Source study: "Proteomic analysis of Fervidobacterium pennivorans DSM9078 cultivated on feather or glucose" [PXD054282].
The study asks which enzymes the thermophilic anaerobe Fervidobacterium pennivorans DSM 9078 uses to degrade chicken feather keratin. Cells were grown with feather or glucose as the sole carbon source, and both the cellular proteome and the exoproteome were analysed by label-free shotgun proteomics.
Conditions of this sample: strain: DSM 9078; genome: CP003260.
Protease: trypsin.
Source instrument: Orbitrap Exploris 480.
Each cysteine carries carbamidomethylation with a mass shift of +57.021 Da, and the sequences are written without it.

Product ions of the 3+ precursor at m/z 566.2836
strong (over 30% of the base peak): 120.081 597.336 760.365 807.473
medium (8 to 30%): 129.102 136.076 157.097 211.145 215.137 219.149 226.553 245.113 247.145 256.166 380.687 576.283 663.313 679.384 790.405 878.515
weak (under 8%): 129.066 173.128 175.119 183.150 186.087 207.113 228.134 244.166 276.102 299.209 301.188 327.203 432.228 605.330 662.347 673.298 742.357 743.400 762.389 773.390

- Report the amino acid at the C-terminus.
  Lysine, written K.

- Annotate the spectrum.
  y2 +PK: 244.166
y3 +G: 301.188
y4 +M: 432.228
y6 +GS: 576.283
y7 +S: 663.313
y8 +P: 760.365
y8^2: 380.687
b5: 605.330
b6 +G: 662.347
b7 +Q: 790.405
y1-18: 129.102
y8-18: 742.357
b7-17: 773.390
GQ internal: 186.087
GSM internal: 276.102
immonium F: 120.081
immonium Y: 136.076

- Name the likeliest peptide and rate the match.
  KYLAEGQFPSGSMGPK (99%)